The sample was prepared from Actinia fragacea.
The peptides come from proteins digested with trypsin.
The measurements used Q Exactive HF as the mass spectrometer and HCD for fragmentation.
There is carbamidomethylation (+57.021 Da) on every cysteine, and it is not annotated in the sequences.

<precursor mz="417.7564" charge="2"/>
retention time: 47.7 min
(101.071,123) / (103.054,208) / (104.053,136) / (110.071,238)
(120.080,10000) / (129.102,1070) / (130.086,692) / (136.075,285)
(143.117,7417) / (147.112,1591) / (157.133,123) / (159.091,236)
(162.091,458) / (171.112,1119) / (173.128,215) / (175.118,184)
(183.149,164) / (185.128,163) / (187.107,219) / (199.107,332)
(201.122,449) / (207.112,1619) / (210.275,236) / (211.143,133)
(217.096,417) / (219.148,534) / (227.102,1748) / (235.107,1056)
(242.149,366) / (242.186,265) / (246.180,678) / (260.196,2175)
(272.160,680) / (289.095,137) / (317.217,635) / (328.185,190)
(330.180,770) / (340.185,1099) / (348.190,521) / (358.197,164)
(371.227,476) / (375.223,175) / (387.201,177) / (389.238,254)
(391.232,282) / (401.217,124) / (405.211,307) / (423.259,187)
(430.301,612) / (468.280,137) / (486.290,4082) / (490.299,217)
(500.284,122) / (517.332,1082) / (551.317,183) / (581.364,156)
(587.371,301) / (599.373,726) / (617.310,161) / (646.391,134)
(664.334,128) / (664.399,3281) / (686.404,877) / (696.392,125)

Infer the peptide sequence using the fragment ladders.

The precursor ion (m/z 417.7564, charge 2+) has a neutral mass of 833.498 Da.

y ladder (C-terminus first), start = water + proton (19.018):
y1 147.112: +128.094 = K
y2 246.180: +99.068 = V
y3 317.217: +71.037 = A
y4 430.301: +113.084 = L/I
y5 517.332: +87.031 = S
y6 664.399: +147.067 = F
From the final y ion to the full peptide (MH+): 170.11 = a gap consistent with A + V, or G + L/I

Start at 1.007 (a proton) and follow the b series from the N-terminus:
b2 171.112: +170.105 = a gap consistent with A + V, or G + L/I
b4 405.211: +234.099 = a gap consistent with A + Y, or F + S, or H + P

These singly charged ions give only part of the sequence: (170.105 Da)FSLAVK. L is written for L/I.

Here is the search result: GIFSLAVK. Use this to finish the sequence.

The gap of 170.105 is GI, calculated 170.106.
Peptide mass: 833.501 Da (calculated).

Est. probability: 99%
Fragment annotation: y1 +K (147.112), y2 +V (246.180), y3 +A (317.217), y4 +L (430.301), y5 +S (517.332), y6 +F (664.399), b2 +GI (171.112), b4 +FS (405.211), y1-H2O (129.102), y1-NH3 (130.086), y6-H2O (646.391), b4-H2O (387.201), b5-H2O (500.284), a2 (143.117), int(LA-CO) (157.133), int(SL-CO) (173.128), int(LA) (185.128), int(SL) (201.122), int(FS-CO) (207.112), int(FS-H2O) (217.096), int(FS) (235.107), int(SLA) (272.160), int(IFS-H2O) (330.180), int(IFS) (348.190), int(SLAV) (371.227), immonium F (120.080)